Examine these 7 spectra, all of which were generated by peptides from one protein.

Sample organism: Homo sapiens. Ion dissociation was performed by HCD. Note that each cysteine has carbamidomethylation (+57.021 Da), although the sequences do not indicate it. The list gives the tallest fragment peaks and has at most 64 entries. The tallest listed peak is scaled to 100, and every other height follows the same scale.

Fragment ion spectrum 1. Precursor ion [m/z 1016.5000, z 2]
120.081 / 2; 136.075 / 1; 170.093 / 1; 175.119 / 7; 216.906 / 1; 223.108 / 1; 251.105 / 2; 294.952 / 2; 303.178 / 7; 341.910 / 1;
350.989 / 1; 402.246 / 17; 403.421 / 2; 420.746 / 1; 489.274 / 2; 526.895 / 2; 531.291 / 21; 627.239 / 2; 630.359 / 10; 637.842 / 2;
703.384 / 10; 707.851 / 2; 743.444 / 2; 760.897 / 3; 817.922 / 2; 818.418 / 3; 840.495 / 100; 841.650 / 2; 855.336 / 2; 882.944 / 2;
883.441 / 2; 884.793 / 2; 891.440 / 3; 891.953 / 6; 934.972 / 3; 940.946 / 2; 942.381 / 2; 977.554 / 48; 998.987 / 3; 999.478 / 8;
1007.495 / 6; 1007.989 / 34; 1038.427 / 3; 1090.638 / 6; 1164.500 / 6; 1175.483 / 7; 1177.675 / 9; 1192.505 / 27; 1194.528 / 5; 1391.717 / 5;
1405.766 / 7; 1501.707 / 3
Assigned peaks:
175.119: y(1) +R
303.178: y(2) +Q
402.246: y(3) +V
531.291: y(4) +E
630.359: y(5) +V
743.444: y(6) +L
840.495: y(7) +P
977.554: y(8) +H
489.274: y(8)²⁺
1090.638: y(9) +I
1177.675: y(10) +S
1405.766: y(12) +NN
703.384: y(12)²⁺
760.897: y(13)²⁺ +D
817.922: y(14)²⁺ +N
891.440: y(15)²⁺ +F
934.972: y(16)²⁺ +S
251.105: b(2) +YS
627.239: b(5) +FND
855.336: b(7) +NN
1192.505: b(10) +SIH
1501.707: b(13) +PLV
637.842: y(11)-NH3²⁺
882.944: y(15)-NH3²⁺
1038.427: b(9)-NH3
1175.483: b(10)-NH3
223.108: a(2)
1007.495: precursor-H2O²⁺
1007.989: precursor-NH3²⁺
120.081: immonium F
136.075: immonium Y
818.418: y(14)²⁺ isotope
883.441: y(15)-NH3²⁺ isotope
Suggested sequence: YSFNDNNSIHPLVEVQR
Confidence: near certain
Runners-up: none

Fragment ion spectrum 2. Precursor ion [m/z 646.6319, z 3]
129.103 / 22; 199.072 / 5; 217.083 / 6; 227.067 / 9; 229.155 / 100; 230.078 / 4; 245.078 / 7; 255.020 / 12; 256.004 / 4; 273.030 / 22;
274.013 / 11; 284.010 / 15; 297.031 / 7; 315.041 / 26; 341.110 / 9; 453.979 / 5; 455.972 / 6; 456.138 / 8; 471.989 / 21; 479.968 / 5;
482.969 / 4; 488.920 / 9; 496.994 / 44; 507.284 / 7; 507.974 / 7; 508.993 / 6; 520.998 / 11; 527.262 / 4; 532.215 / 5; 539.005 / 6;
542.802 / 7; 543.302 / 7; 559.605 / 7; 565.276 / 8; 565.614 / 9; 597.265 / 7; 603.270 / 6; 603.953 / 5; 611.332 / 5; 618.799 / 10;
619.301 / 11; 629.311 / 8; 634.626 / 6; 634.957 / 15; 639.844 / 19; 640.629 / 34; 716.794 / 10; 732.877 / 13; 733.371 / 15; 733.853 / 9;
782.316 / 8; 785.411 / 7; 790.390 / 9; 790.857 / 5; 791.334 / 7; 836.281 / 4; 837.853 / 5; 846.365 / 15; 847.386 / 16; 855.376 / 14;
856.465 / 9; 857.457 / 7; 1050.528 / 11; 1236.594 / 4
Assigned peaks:
229.155: y(2) +PL
857.457: y(8)
507.284: y(9)²⁺ +R
542.802: y(10)²⁺ +A
611.332: y(11)²⁺ +H
639.844: y(12)²⁺ +G
732.877: y(14)²⁺ +GE
790.390: y(15)²⁺ +D
527.262: y(15)³⁺
565.276: y(16)³⁺ +N
245.078: b(2) +ED
855.376: b(16)²⁺
227.067: b(2)-H2O
341.110: b(3)-H2O
456.138: b(4)-H2O
836.281: b(8)-H2O
532.215: b(10)-H2O²⁺
716.794: b(14)-H2O²⁺
782.316: b(15)-H2O²⁺
846.365: b(16)-H2O²⁺
217.083: a(2)
640.629: precursor-H2O³⁺
230.078: internal DN
629.311: internal PQSGMK
543.302: y(10)²⁺ isotope
565.614: y(16)³⁺ isotope
Suggested sequence: EDNDGEGHARPQSGMKPL
Confidence: near certain
Runners-up: none

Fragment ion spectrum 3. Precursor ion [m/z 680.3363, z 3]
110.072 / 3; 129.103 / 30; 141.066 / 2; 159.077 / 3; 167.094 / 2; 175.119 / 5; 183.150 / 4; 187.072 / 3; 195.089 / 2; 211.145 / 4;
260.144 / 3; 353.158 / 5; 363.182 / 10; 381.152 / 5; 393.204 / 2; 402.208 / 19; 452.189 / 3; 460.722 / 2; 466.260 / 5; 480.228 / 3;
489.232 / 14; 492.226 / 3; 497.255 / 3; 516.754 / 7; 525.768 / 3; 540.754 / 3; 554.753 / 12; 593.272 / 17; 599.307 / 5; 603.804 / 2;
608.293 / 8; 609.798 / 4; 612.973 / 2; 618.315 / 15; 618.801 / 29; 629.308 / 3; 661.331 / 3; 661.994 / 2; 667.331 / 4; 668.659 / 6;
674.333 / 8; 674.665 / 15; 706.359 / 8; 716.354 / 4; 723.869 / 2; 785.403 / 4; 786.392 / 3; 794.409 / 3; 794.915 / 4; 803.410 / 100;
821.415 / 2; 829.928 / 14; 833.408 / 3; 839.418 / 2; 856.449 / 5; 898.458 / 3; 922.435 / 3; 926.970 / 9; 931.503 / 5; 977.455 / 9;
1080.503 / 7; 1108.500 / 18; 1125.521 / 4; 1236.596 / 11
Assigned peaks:
175.119: y(1) +R
363.182: y(3) +GM
492.226: y(4) +E
593.272: y(5) +T
706.359: y(6) +L
803.410: y(7) +P
402.208: y(7)²⁺
931.503: y(8) +K
466.260: y(8)²⁺
603.804: y(11)²⁺ +SGM
716.354: y(13)²⁺ +PQ
794.409: y(14)²⁺ +R
829.928: y(15)²⁺ +A
898.458: y(16)²⁺ +H
599.307: y(16)³⁺
926.970: y(17)²⁺ +G
618.315: y(17)³⁺
661.331: y(18)³⁺ +E
187.072: b(2) +GE
381.152: b(4) +GH
452.189: b(5) +A
608.293: b(6) +R
833.408: b(8) +PQ
460.722: b(9)²⁺ +S
977.455: b(10) +G
489.232: b(10)²⁺
1108.500: b(11) +M
554.753: b(11)²⁺
1236.596: b(12) +K
618.801: b(12)²⁺
667.331: b(13)²⁺ +P
723.869: b(14)²⁺ +L
785.403: y(7)-H2O
393.204: y(7)-H2O²⁺
821.415: y(15)-NH3²⁺
480.228: b(10)-H2O²⁺
609.798: b(12)-H2O²⁺
159.077: a(2)
353.158: a(4)
1080.503: a(11)
674.333: precursor-H2O³⁺
674.665: precursor-NH3³⁺
167.094: internal GH-CO
183.150: internal PL-CO
195.089: internal GH
211.145: internal PL
260.144: internal MK
629.308: internal PQSGMK
110.072: immonium H
794.915: y(14)²⁺ isotope
Suggested sequence: GEGHARPQSGMKPLTEGMR
Confidence: near certain
Runners-up: none

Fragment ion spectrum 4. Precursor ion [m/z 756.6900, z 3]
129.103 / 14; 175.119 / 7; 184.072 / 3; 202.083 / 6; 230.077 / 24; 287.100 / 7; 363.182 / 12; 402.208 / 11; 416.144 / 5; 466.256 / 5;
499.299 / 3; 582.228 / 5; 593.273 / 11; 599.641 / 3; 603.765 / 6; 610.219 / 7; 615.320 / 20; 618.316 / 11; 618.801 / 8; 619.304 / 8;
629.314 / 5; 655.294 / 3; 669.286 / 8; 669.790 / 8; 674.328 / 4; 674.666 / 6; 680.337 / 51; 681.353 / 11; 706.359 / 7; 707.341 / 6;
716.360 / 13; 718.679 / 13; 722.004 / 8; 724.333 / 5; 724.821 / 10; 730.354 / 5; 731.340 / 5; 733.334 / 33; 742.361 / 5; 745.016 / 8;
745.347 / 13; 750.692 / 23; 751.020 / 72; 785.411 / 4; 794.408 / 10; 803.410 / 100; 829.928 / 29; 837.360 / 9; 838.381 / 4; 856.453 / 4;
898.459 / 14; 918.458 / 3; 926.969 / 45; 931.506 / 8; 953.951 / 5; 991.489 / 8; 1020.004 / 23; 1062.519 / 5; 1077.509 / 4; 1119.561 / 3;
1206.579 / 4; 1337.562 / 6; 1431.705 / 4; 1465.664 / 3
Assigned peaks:
175.119: y(1) +R
363.182: y(3) +GM
593.273: y(5) +TE
706.359: y(6) +L
803.410: y(7) +P
402.208: y(7)²⁺
931.506: y(8) +K
466.256: y(8)²⁺
1119.561: y(10) +GM
1431.705: y(13) +PQS
716.360: y(13)²⁺
794.408: y(14)²⁺ +R
829.928: y(15)²⁺ +A
898.459: y(16)²⁺ +H
926.969: y(17)²⁺ +G
991.489: y(18)²⁺ +E
1020.004: y(19)²⁺ +G
680.337: y(19)³⁺
1077.509: y(20)²⁺ +D
718.679: y(20)³⁺
230.077: b(2) +ND
287.100: b(3) +G
416.144: b(4) +E
610.219: b(6) +GH
837.360: b(8) +AR
603.765: b(12)²⁺
1337.562: b(13) +M
669.286: b(13)²⁺
1465.664: b(14) +K
733.334: b(14)²⁺
918.458: y(17)-NH3²⁺
724.333: b(14)-H2O²⁺
724.821: b(14)-NH3²⁺
202.083: a(2)
582.228: a(6)
750.692: precursor-H2O³⁺
751.020: precursor-NH3³⁺
669.790: b(13)²⁺ isotope
Suggested sequence: NDGEGHARPQSGMKPLTEGMR
Confidence: near certain
Runners-up: none

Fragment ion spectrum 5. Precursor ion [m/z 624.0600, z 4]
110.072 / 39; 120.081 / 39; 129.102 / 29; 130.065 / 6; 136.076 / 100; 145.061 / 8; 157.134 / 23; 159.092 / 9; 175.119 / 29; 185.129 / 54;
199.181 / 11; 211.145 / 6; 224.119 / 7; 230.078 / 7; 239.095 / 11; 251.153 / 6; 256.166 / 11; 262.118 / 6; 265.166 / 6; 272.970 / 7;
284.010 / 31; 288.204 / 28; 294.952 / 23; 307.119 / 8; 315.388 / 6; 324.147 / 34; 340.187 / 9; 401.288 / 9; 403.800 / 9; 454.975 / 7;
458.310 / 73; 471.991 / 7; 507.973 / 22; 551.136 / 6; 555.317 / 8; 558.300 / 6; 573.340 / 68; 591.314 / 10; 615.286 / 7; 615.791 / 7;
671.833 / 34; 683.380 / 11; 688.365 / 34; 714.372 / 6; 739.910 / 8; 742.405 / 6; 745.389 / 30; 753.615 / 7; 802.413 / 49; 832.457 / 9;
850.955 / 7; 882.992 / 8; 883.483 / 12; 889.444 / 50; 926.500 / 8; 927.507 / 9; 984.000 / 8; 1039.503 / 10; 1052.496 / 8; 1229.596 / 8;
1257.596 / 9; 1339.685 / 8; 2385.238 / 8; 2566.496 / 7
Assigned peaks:
175.119: y(1) +R
288.204: y(2) +L
401.288: y(3) +L
458.310: y(4) +G
573.340: y(5) +D
688.365: y(6) +D
745.389: y(7) +G
802.413: y(8) +G
889.444: y(9) +S
1052.496: y(10) +Y
185.129: b(2) +IA
256.166: b(3) +A
1229.596: b(10)
615.286: b(10)²⁺
671.833: b(11)²⁺ +I
555.317: y(5)-H2O
157.134: a(2)
145.061: internal SG
230.078: internal GGD
262.118: internal FN
324.147: internal WH
340.187: internal PEI
110.072: immonium H
120.081: immonium F
136.076: immonium Y
159.092: immonium W
615.791: b(10)²⁺ isotope
Suggested sequence: IAAFNYWHPEIVYSGGDDGLLR
Confidence: near certain
Runners-up: none

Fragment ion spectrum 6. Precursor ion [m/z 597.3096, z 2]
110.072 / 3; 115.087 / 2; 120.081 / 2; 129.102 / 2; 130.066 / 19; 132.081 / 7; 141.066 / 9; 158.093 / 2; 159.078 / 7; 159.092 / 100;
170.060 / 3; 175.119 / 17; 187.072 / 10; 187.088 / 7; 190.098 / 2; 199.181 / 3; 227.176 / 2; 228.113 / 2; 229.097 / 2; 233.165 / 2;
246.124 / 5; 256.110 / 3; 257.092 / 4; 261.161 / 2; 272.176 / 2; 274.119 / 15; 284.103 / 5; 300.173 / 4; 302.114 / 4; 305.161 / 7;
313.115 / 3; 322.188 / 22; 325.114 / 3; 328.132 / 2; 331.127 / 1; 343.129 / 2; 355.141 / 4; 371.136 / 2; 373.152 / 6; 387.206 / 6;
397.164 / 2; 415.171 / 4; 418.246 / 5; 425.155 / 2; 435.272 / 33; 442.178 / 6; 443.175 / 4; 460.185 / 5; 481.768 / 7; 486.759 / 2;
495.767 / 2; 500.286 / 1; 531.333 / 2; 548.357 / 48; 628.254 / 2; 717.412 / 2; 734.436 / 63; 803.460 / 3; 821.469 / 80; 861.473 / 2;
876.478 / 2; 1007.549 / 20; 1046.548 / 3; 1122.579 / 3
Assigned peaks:
175.119: y(1) +R
322.188: y(2) +F
435.272: y(3) +L
548.357: y(4) +L
734.436: y(5) +W
821.469: y(6) +S
1007.549: y(7) +W
1122.579: y(8) +D
187.072: b(2) +AD
373.152: b(3) +W
460.185: b(4) +S
158.093: y(1)-NH3
305.161: y(2)-NH3
418.246: y(3)-NH3
531.333: y(4)-NH3
717.412: y(5)-NH3
803.460: y(6)-H2O
495.767: y(7)-NH3²⁺
355.141: b(3)-H2O
628.254: b(5)-H2O
159.078: a(2)
199.181: internal LL-CO
227.176: internal LL
233.165: internal LF-CO
246.124: internal WS-CO
256.110: internal WS-H2O
261.161: internal LF
272.176: internal WL-CO
274.119: internal WS
300.173: internal WL
302.114: internal DW
387.206: internal SWL
500.286: internal SWLL
120.081: immonium F
159.092: immonium W
Suggested sequence: ADWSWLLFR
Confidence: near certain
Runners-up: none

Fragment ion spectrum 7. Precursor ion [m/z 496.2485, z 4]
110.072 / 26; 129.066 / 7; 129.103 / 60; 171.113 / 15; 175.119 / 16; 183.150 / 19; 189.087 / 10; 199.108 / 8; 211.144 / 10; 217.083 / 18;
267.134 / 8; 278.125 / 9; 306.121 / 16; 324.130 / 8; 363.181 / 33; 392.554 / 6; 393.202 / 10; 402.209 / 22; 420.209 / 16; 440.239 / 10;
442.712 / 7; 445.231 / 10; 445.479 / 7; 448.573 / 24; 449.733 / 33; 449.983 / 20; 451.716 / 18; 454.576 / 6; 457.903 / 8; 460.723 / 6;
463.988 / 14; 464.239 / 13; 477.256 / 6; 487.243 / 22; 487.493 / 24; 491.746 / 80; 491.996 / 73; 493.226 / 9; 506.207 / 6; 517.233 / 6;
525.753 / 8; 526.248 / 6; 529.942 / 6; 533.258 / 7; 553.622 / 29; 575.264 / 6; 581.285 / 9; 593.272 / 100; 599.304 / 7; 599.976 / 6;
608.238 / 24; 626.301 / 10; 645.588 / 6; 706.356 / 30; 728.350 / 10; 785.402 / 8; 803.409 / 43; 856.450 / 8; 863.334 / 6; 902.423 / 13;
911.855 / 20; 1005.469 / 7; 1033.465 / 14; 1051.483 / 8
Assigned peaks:
175.119: y(1) +R
363.181: y(3) +GM
593.272: y(5) +TE
706.356: y(6) +L
803.409: y(7) +P
402.209: y(7)²⁺
529.942: y(14)³⁺
553.622: y(15)³⁺ +A
599.304: y(16)³⁺ +H
449.733: y(16)⁴⁺
463.988: y(17)⁴⁺ +G
324.130: b(3) +EGH
460.723: b(9)²⁺
1051.483: b(10) +M
575.264: y(5)-H2O
785.402: y(7)-H2O
393.202: y(7)-H2O²⁺
306.121: b(3)-H2O
533.258: b(5)-H2O
267.134: b(5)-H2O²⁺
902.423: b(9)-H2O
451.716: b(9)-H2O²⁺
1033.465: b(10)-H2O
517.233: b(10)-H2O²⁺
581.285: b(11)-H2O²⁺
491.746: precursor-H2O⁴⁺
491.996: precursor-NH3⁴⁺
183.150: internal PL-CO
211.144: internal PL
110.072: immonium H
449.983: y(16)⁴⁺ isotope
464.239: y(17)⁴⁺ isotope
Suggested sequence: EGHARPQSGMKPLTEGMR
Confidence: near certain
Runners-up: none

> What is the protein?
Diphthine methyltransferase (DPH7, Q9BTV6).

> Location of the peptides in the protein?
YSFNDNNSIHPLVEVQR (69-85), IAAFNYWHPEIVYSGGDDGLLR (200-221), ADWSWLLFR (338-346), EDNDGEGHARPQSGMKPL (382-399), NDGEGHARPQSGMKPLTEGMR (384-404), GEGHARPQSGMKPLTEGMR (386-404), EGHARPQSGMKPLTEGMR (387-404).

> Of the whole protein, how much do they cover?
The covered part amounts to 71 of 452 residues (16%).